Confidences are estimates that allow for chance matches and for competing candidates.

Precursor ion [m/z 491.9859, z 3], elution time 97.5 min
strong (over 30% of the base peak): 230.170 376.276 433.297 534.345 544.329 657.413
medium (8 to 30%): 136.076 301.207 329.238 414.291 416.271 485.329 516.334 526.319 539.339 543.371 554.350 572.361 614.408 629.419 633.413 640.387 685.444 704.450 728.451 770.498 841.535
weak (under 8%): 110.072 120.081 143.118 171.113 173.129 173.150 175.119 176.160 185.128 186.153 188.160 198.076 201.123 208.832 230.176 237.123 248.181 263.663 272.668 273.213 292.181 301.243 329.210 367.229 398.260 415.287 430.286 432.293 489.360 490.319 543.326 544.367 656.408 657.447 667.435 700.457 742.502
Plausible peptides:
#1 [+229.1629]-VSQLLAVTGK[+229.1629] - secure
Modifications: a TMT 6/10/11-plex tag on the N-terminus and a TMT 6/10/11-plex tag on K10; Elemental formula: C61[13C]8H122N14[15N]2O18; Error: +1.8 ppm; Matched intensity: 70%; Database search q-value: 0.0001; Protein match: Core-binding factor subunit beta (CBFB, Q13951); Protein positions: 168-177; Neutral mass: 1472.936 Da
Explained peaks: 143.118 internal AV-28 | 171.113 internal AV | 173.129 internal VT-28 | 185.128 internal LA | 201.123 internal VT | 230.170 tag ion | 301.243 a1 | 329.238 b1 | 376.276 y1 | 398.260 b2-18 | 415.287 y2-18 | 416.271 b2 | 433.297 y2 | 516.334 a3 | 526.319 b3-18 | 534.345 y3 | 544.329 b3 | 629.419 a4 | 633.413 y4 | 640.387 b4-17 | 657.413 b4 | 704.450 y5 | 742.502 a5 | 770.498 b5 | 841.535 b6

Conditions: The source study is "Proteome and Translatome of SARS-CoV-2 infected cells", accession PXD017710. The specimen is from Homo sapiens. Sample details: run type: fraction series; material: cells; fraction: 8. The proteins were cleaved with trypsin. Fragmentation was carried out by HCD, with Q Exactive HF as the instrument.